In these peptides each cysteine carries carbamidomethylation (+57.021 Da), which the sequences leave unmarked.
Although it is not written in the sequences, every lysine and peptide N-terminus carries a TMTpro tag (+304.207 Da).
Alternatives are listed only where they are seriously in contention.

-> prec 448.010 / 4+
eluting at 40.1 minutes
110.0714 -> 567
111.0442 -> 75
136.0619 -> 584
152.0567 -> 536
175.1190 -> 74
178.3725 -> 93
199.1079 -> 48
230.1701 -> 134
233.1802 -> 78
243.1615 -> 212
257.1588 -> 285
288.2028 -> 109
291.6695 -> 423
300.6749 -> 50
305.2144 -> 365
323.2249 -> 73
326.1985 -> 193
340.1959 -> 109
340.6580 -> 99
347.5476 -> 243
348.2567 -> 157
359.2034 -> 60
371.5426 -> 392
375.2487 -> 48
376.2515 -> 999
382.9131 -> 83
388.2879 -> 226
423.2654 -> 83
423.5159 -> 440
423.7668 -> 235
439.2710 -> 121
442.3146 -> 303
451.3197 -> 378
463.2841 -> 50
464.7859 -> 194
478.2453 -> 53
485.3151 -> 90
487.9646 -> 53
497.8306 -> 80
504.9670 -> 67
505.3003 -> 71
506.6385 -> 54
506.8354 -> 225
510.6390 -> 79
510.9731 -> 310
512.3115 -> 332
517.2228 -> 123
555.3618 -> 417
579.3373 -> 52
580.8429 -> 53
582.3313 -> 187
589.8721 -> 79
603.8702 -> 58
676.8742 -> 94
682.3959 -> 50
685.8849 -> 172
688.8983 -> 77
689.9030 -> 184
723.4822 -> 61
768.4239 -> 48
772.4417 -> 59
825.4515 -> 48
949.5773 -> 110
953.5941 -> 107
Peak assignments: 451.3197 is y_1 +K | 442.3146 is y_2^2 +K | 506.8354 is y_3^2 +E | 555.3618 is y_4^2 +P | 376.2515 is b_1 +A | 257.1588 is b_2^2 +H | 340.6580 is b_3^2 +S(+79.97) | 497.8306 is y_3-18^2 | 589.8721 is y_5-98^2 | 582.3313 is b_3-98 | 291.6695 is b_3-98^2 | 340.1959 is b_4-98^2 | 348.2567 is a_1 | 485.3151 is a_2 | 423.5159 is precursor-98^4 | 110.0714 is H immonium | 305.2144 is intact tag | 423.7668 is precursor-98^4 M+1
Hits:
- AHS(+79.97)PEKK (0.99)
Modifications: phosphorylation on S3; Chemical formula: C58[13C]21H133N14[15N]6O23P; Backbone bonds with an ion: 6 of 6; Protein's organism: Mus musculus; Stretches of unproven order: none

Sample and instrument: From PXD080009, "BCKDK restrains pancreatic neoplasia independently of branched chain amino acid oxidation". The sample is from Mus musculus. Experimental condition: material: pancreas tissue; extract: phosphopeptide enrichment (Fe-NTA). The enzyme used for digestion was trypsin. Instrument: Orbitrap Fusion Lumos (fragmentation by HCD).